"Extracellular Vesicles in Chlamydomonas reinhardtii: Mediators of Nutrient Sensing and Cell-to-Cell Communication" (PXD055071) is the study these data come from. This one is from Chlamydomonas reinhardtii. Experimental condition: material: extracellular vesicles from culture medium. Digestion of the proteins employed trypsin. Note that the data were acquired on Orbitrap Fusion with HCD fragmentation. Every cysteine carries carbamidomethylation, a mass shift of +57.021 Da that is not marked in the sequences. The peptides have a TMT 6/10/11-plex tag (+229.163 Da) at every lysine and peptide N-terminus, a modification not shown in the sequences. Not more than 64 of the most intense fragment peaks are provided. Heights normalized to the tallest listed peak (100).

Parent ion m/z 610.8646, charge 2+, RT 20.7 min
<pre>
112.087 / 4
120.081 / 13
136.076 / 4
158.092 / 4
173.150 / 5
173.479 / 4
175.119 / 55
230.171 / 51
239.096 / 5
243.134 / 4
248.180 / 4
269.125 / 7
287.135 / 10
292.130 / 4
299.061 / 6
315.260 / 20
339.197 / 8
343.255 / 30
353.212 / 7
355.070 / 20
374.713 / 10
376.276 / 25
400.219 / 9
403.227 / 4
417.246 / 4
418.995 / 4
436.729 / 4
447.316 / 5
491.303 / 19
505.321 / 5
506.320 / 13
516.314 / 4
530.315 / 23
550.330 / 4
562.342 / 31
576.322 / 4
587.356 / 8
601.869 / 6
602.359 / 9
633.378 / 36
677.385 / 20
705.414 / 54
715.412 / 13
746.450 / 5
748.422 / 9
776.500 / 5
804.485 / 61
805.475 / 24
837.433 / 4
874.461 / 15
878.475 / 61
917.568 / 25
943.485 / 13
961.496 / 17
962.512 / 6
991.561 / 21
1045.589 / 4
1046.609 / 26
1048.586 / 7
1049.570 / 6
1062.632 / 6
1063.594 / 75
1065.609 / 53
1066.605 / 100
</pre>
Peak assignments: 175.119 -> y1; 417.246 -> y3; 516.314 -> y4; 587.356 -> y5; 715.412 -> y6; 878.475 -> y7; 343.255 -> b1; 506.320 -> b2; 705.414 -> b4; 804.485 -> b5; 917.568 -> b6; 1046.609 -> b7; 158.092 -> y1-NH3; 287.135 -> y2-NH3; 400.219 -> y3-NH3; 315.260 -> a1; 112.087 -> R-NH3 immonium; 136.076 -> Y immonium; 230.171 -> intact tag
Peptide: IYQAVIER [99%]
Elemental formula: C53[13C]4H94N13[15N]O15
Monoisotopic mass: 1219.7128 Da
Error: +1.5 ppm
Explained intensity: 41%
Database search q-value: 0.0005
From protein: CTP synthase (CHLRE_09g406050v5, A0A2K3DF88)
Protein positions: 96-103